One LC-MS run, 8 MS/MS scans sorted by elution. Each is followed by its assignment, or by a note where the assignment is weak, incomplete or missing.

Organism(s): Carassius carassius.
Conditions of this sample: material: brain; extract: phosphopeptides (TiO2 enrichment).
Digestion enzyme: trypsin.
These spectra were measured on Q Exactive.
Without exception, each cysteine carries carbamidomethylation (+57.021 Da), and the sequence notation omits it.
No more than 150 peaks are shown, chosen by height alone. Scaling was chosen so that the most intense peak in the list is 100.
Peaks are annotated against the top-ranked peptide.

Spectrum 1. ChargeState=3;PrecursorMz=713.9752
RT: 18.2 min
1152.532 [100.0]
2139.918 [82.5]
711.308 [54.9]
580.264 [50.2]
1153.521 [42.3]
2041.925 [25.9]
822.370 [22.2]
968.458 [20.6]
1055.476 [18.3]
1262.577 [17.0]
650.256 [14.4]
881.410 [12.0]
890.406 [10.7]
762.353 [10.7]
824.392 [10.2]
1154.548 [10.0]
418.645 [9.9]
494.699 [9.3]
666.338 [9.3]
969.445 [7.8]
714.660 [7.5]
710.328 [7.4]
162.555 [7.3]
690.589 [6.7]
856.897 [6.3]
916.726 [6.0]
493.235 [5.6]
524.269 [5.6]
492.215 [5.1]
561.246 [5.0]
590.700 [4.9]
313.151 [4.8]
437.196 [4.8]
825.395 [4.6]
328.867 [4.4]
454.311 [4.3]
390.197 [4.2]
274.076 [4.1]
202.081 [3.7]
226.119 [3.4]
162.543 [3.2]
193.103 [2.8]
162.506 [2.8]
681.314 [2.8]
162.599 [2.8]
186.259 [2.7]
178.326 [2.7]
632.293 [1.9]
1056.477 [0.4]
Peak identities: 493.235 -> y5, 580.264 -> y6, 711.308 -> y7, 824.392 -> y8, 881.410 -> y9, 968.458 -> y10, 1055.476 -> y11, 1152.532 -> y12, 822.370 -> y16^2+, 202.081 -> b2, 494.699 -> b8^2+, 1262.577 -> y13-18, 632.293 -> y13-17^2+, 856.897 -> y17-98^2+, 313.151 -> b3-17, 762.353 -> b7-98, 890.406 -> b8-98, 650.256 -> b12-17^2+, 681.314 -> precursor-98^3+, 2139.918 -> precursor, 226.119 -> int QP, 825.395 -> y8 iso1, 1056.477 -> y11 iso1
Likeliest peptide: SNKS[Phospho]PEHQPSSGLMSSSSGR
Confidence: 0.98
Source protein: Citron Rho-interacting kinase isoform X1 (citb, A0A6P6PTD6)
Residues the ladder does not order: S1-N2, K3-S4, P5-Q8, S16-R20

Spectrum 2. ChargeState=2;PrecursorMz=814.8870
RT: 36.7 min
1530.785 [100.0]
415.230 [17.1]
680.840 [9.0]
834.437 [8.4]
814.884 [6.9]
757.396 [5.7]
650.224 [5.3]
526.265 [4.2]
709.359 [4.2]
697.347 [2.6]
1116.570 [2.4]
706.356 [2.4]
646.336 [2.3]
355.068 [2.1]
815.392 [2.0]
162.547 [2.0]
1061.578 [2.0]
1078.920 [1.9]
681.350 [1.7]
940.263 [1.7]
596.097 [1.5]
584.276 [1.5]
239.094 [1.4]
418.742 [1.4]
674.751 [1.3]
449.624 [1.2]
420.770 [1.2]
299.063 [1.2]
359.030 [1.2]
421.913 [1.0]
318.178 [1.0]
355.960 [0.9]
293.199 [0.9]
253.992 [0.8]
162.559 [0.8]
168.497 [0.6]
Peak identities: 318.178 -> y4, 415.230 -> y5, 706.356 -> y7, 834.437 -> y8, 1061.578 -> y10, 646.336 -> y12^2+, 526.265 -> y6-17, 680.840 -> y13-98^2+, 709.359 -> y14-98^2+, 584.276 -> b6-98, 697.347 -> b7-98, 1116.570 -> b10-98, 814.884 -> precursor^2+, 815.392 -> precursor^2+ iso1
Likeliest peptide: IGS[Phospho]TENIKYQPGGGK
Confidence: 0.95
Residues the ladder does not order: I1-S3, T4-E5, N6-I7, Y9-Q10, G12-K15

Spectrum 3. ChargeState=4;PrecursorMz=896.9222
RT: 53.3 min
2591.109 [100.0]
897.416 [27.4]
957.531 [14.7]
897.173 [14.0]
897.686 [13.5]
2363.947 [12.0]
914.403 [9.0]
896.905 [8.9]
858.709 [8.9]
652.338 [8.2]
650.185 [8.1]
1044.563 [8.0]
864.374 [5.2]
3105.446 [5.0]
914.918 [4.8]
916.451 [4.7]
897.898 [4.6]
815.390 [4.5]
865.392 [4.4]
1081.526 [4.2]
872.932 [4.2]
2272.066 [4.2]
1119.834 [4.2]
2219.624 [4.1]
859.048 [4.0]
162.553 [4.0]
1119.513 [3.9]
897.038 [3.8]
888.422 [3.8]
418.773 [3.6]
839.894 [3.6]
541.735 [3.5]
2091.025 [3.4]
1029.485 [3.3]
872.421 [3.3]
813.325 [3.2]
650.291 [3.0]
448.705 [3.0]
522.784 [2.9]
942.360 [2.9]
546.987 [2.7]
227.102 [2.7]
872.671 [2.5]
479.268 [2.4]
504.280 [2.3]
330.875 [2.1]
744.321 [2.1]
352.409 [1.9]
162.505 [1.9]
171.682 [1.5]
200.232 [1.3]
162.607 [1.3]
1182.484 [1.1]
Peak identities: 504.280 -> y5, 957.531 -> y9, 479.268 -> y9^2+, 1044.563 -> y10, 522.784 -> y10^2+, 916.451 -> y26^3+, 914.403 -> b18^2+, 872.421 -> precursor-98^4+, 872.671 -> precursor-98^4+ iso1
Likeliest peptide: KTPEGSAS[Phospho]PVQGQHGATNPELENMSPLDKAQSAK
Confidence: 0.30
Lower-ranked matches: KT[Phospho]PEGSASPVQGQHGATNPELENMSPLDKAQSAK [0.15]; KTPEGS[Phospho]ASPVQGQHGATNPELENMSPLDKAQSAK [0.10]
Positional isomers that this scan does not fully resolve.

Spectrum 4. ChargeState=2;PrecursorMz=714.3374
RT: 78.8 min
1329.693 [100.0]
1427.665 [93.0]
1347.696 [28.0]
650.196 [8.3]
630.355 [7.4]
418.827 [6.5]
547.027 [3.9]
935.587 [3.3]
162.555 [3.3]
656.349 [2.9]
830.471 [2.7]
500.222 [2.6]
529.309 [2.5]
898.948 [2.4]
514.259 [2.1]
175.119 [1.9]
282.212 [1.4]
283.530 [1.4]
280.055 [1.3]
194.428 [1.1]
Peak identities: 175.119 -> y1, 529.309 -> y5, 630.355 -> y6, 830.471 -> y8, 500.222 -> b4-98, 1427.665 -> precursor
Likeliest peptide: [Gln->pyro-Glu]-QRS[Phospho]YSITGPISR
Confidence: 0.80
Lower-ranked matches: [Gln->pyro-Glu]-QRSY[Phospho]SITGPISR [0.05]
Positional isomers that this scan does not fully resolve.

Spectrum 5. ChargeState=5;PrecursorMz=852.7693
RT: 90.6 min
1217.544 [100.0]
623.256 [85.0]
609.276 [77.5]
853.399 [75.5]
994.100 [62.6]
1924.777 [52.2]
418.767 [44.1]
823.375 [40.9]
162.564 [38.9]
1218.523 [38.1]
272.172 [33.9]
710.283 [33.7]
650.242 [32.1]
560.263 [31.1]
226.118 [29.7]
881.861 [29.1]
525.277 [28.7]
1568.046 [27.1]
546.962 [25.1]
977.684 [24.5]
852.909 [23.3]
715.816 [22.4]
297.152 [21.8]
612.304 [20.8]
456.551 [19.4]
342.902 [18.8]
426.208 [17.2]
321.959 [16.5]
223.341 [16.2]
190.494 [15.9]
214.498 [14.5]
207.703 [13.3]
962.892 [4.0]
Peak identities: 272.172 -> y2, 623.256 -> y5, 710.283 -> y6, 823.375 -> y7, 560.263 -> y10^2+, 1217.544 -> b10, 609.276 -> b10^2+, 525.277 -> y5-98, 612.304 -> y6-98, 226.118 -> int PQ
Likeliest peptide: TLHHHQDAYNPPDITSSYSPHMDMSDYPQALSPSS[Phospho]PR
Confidence: 0.55

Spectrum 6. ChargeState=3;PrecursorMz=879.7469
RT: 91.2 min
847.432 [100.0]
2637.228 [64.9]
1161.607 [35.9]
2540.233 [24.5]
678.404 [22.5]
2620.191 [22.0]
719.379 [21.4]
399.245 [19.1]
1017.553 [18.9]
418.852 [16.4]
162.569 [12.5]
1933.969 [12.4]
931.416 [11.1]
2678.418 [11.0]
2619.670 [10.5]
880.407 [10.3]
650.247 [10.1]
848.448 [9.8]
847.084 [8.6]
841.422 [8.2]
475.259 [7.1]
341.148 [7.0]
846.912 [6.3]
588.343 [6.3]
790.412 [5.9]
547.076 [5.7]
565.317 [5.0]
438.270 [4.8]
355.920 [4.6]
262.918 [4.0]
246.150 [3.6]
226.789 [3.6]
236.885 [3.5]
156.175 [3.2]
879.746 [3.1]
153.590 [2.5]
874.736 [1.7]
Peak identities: 246.150 -> y2, 475.259 -> y4, 588.343 -> y5, 719.379 -> y6, 790.412 -> y7, 847.432 -> y8, 1017.553 -> y10, 1161.607 -> y12, 931.416 -> y20^2+, 399.245 -> b3, 565.317 -> b5-98, 678.404 -> b6-98, 846.912 -> b18-98^2+, 847.084 -> precursor-98^3+, 879.746 -> precursor^3+
Likeliest peptide: NRKPS[Phospho]LPGGEGDGMGSGLGAMITQAR
Confidence: 0.90
Source protein: Rho GTPase-activating protein 39 (arhgap39, A0A6P6RKM4)
Residues the ladder does not order: N1-K3, P4-L6, P7-M14, G15-S16, G17-L18, T23-Q24, A25-R26

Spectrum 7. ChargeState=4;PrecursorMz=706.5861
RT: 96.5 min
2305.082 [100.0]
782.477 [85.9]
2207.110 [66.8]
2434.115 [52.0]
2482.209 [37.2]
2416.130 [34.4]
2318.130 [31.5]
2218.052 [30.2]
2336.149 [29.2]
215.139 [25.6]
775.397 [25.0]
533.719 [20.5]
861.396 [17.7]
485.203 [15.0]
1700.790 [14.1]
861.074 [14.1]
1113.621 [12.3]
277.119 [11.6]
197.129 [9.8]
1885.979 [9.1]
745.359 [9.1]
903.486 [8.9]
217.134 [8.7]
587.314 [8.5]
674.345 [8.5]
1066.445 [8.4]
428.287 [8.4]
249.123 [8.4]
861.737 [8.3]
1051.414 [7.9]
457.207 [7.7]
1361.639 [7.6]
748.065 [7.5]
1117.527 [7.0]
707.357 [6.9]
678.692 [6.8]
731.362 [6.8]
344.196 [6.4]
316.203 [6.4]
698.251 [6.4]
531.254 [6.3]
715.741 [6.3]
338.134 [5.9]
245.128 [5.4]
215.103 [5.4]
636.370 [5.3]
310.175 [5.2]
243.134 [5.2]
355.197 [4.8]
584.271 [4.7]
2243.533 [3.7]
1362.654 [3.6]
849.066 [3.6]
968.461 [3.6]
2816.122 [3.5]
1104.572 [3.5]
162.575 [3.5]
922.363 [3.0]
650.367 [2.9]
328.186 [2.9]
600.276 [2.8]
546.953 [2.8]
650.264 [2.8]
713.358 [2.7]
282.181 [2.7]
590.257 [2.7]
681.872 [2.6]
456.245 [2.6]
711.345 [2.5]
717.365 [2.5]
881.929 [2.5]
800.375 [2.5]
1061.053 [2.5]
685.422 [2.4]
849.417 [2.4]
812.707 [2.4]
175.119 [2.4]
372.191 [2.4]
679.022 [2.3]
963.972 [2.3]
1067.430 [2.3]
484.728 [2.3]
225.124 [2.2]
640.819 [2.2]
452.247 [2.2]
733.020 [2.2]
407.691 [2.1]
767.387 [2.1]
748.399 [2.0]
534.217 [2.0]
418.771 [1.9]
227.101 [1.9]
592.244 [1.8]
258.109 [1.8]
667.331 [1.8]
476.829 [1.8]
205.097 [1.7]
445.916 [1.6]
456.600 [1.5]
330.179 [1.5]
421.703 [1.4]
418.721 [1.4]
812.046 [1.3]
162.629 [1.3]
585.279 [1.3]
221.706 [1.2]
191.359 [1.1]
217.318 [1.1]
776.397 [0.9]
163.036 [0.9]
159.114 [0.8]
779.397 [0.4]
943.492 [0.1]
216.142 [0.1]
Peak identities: 175.119 -> y1, 587.314 -> y5, 674.345 -> y6, 775.397 -> y7, 903.486 -> y8, 452.247 -> y8^2+, 1113.621 -> y10, 640.819 -> y11^2+, 963.972 -> y16^2+, 2218.052 -> y19, 2305.082 -> y20, 2434.115 -> y21, 812.046 -> y21^3+, 861.074 -> y22^3+, 243.134 -> b2, 881.929 -> y15-17^2+, 1885.979 -> y17-98, 943.492 -> y17-98^2+, 2207.110 -> y20-98, 2336.149 -> y21-98, 225.124 -> b2-18, 372.191 -> b3-18, 2416.130 -> b21-17, 215.139 -> a2, 197.129 -> int PV, 205.097 -> int FG, 249.123 -> int FE-28, 277.119 -> int FE, 216.142 -> a2 iso1, 776.397 -> y7 iso1
Likeliest peptide: ELFESSFGFQKQDS[Phospho]PIKTSPVSER
Confidence: 0.98
Source protein: Reticulon (LOC113049099, A0A6P6K797)
Residues the ladder does not order: E1-L2, S6-G8, F9-D13, P15-I16, P20-E23

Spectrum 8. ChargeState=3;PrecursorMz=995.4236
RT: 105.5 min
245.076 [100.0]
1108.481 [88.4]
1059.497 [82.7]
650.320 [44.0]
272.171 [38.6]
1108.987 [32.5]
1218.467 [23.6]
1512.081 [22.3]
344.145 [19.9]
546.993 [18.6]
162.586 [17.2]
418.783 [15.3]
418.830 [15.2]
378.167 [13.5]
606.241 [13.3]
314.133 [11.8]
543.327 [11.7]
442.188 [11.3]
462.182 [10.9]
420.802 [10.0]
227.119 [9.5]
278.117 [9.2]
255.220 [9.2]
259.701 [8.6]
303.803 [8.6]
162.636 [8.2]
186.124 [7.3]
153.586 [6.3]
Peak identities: 272.171 -> y2, 1108.481 -> y20^2+, 245.076 -> b2, 344.145 -> b3, 1059.497 -> y20-98^2+, 314.133 -> int PTD, 378.167 -> int VYD, 1108.987 -> y20^2+ iso1
Likeliest peptide: DEVYDFPTDVQGESALSDSPHQQS[Phospho]PR
Confidence: 0.45
Lower-ranked matches: DEVYDFPTDVQGESALSDS[Phospho]PHQQSPR [0.10]
Positional isomers that this scan does not fully resolve.